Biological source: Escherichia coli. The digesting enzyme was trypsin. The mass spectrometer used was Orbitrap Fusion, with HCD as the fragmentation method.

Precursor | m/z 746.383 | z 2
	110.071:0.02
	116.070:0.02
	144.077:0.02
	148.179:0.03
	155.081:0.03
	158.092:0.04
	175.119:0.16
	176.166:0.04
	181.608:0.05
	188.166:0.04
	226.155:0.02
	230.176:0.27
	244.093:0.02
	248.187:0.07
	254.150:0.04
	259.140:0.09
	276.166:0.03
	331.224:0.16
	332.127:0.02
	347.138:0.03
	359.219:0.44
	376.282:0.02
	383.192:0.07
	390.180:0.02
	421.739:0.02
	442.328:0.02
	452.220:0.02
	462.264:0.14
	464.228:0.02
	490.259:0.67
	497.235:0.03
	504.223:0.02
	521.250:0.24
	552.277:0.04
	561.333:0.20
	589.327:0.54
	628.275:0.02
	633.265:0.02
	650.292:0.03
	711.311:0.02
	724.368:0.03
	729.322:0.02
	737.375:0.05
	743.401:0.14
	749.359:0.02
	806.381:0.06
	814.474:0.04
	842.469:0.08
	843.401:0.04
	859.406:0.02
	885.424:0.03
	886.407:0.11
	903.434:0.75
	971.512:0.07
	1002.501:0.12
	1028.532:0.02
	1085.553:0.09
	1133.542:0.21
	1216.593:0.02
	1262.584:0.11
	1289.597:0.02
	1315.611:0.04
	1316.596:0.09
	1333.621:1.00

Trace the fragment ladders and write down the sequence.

A precursor at m/z 746.383 with charge 2+ means a neutral mass of 1490.751 Da.

Beginning at water plus a proton (19.018), read the y ions from the C-terminus:
y1 175.119: +156.101 = R
y2 276.166: +101.047 = T
y4 464.228: +188.062 = possibly G + M, or S + T (order not shown)
y5 521.250: +57.022 = G
y6 650.292: +129.042 = E
y7 749.359: +99.067 = V
y8 806.381: +57.022 = G
y9 903.434: +97.053 = P
y10 1002.501: +99.067 = V
y11 1133.542: +131.041 = M
Between the last y ion and the whole peptide (MH+): 358.22 = E with the terminal +229.16

Reading the b ions from the N-terminus, with a proton (1.007) as the start:
b1 359.219: +358.212 = E with the terminal +229.16
b2 490.259: +131.040 = M
b3 589.327: +99.068 = V
b5 743.401: +154.074 = possibly G + P (order not shown)
b6 842.469: +99.068 = V
b7 971.512: +129.043 = E
b8 1028.532: +57.020 = G
b9 1085.553: +57.021 = G
b10 1216.593: +131.040 = M
Gap between the last b ion and the whole peptide (MH+, less water): 257.16 = possibly R + T (order not shown)

The matched peptide reads (tmt)-EMVPGVEGGMTR and has a calculated mass of 1490.742 Da.

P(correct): 99%
Ions assigned:
155.081	int PG
158.092	y1-NH3
175.119	y1
244.093	int EGG
254.150	int VPG
259.140	y2-NH3
276.166	y2
347.138	int GGMT
359.219	b1
383.192	int PGVE
390.180	y3-NH3
452.220	y9 2+
462.264	a2
464.228	y4
490.259	b2
497.235	int PGVEGG
504.223	y5-NH3
521.250	y5
561.333	a3
589.327	b3
633.265	y6-NH3
650.292	y6
737.375	p-H2O 2+
743.401	b5
749.359	y7
806.381	y8
814.474	a6
842.469	b6
885.424	y9-H2O
886.407	y9-NH3
903.434	y9
971.512	b7
1002.501	y10
1028.532	b8
1085.553	b9
1133.542	y11
1216.593	b10